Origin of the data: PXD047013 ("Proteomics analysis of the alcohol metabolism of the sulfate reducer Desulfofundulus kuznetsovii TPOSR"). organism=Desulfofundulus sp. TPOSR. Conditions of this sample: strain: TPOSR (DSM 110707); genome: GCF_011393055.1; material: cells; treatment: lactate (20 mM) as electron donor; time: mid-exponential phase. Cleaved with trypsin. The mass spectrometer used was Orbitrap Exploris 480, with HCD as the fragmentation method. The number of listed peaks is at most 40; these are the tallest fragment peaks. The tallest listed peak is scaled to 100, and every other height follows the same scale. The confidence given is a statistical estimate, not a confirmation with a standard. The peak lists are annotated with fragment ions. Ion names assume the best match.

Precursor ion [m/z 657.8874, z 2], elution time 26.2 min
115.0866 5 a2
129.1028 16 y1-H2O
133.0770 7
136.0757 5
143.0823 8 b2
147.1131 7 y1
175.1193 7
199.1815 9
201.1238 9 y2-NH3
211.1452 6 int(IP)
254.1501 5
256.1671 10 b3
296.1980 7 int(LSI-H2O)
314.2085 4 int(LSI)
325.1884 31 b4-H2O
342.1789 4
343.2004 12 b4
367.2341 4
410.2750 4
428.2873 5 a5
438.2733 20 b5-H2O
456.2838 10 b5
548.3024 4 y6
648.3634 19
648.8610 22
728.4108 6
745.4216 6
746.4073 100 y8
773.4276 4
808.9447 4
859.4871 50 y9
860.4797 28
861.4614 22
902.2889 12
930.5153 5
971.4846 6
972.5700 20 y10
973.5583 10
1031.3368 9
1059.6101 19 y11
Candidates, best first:
- AALSIIPTTTGAAK (0.99)
Mods: none; Calculated monoisotopic mass: 1313.7555 Da; Intensity explained: 63%; Backbone bonds with an ion: 7 of 13; Neutral mass: 1313.760 Da; Order taken from the database: P7-T8, T9-A13